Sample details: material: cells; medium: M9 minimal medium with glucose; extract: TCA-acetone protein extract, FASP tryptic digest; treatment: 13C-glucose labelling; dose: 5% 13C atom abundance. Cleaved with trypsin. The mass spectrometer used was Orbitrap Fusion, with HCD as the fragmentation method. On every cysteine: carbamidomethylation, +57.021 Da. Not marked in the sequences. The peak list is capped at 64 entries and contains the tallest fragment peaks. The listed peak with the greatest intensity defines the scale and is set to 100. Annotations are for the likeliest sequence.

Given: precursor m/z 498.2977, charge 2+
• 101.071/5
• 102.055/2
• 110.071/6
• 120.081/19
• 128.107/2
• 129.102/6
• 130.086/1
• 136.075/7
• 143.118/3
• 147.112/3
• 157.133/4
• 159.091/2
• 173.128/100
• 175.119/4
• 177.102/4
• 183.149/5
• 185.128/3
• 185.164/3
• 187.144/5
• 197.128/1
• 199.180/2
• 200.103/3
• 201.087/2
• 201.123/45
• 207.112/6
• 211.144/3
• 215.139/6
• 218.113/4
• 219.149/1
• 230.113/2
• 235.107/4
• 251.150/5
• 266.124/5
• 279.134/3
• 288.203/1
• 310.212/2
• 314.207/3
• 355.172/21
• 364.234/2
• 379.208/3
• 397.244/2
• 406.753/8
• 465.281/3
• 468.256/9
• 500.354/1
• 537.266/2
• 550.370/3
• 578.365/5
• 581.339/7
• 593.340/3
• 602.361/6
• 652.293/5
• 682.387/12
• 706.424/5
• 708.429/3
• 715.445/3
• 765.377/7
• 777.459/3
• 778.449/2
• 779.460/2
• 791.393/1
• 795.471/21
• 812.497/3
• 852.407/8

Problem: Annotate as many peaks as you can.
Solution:
y(2) +QA: 218.113
y(3) +H: 355.172
y(4) +L: 468.256
y(5) +I: 581.339
y(6) +T: 682.387
y(7) +L: 795.471
b(2) +TV: 201.123
b(3) +L: 314.207
y(2)-H2O: 200.103
y(2)-NH3: 201.087
y(7)-H2O: 777.459
y(7)-NH3: 778.449
b(4)-H2O: 397.244
a(2): 173.128
int(LT-CO): 187.144
int(LT-H2O): 197.128
int(LT): 215.139
int(LH): 251.150
int(HQ): 266.124
int(ILH): 364.234
int(LHQ): 379.208
int(TILH): 465.281
Q immonium: 101.071
H immonium: 110.071

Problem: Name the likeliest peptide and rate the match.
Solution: TVLTILHQA (prob. 99%)